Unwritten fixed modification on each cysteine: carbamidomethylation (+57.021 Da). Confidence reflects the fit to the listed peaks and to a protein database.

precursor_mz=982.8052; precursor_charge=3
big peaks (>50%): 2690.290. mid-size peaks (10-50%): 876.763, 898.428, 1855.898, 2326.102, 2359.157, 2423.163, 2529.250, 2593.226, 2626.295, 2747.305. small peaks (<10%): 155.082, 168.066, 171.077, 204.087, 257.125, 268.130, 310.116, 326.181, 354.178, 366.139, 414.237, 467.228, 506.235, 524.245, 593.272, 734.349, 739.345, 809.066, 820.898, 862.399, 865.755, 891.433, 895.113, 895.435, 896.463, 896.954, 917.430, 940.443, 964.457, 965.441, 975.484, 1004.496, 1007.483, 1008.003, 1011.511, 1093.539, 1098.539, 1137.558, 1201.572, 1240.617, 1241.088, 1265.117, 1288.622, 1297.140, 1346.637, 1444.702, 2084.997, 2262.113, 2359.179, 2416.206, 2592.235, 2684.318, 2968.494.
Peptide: GAAGPP(ox)GPP(ox)GAAGTP(ox)GLQGM(ox)P(ox)GERGGLGSP(ox)GPK
Posterior probability: 35%
Close rivals: anything else (prob. 65%)
Fragment matches:
- y4, 414.24
- y13, 1240.62
- y15 +GM(ox), 1444.70
- y19, 1855.90
- y21(2+) +GT, 1007.48
- y22 +A, 2085.00
- y25 +P(ox)GA, 2326.10
- y26 +P, 2423.16
- y28 +P(ox)G, 2593.23
- y28(2+), 1297.14
- y29 +P, 2690.29
- y30 +G, 2747.31
- b4, 257.13
- b5 +P, 354.18
- b6 +P(ox), 467.23
- b7 +G, 524.25
- b9 +PP(ox), 734.35
- b11 +GA, 862.40
- y21-64(2+), 975.48
- y24-17(2+), 1098.54
- y25-64, 2262.11
- y26-64, 2359.16
- y28-64(2+), 1265.12
- y28-17(2+), 1288.62
- y29-64, 2626.30
- b7-18, 506.24
- a5, 326.18
- internal GP, 155.08
- internal P(ox)G, 171.08
- internal GPP(ox), 268.13

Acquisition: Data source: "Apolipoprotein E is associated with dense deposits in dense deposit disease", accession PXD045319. The sample is from Homo sapiens. Experimental condition: material: laser-microdissected glomeruli (FFPE kidney biopsy); clinical group: C3 glomerulonephritis. enzyme=trypsin.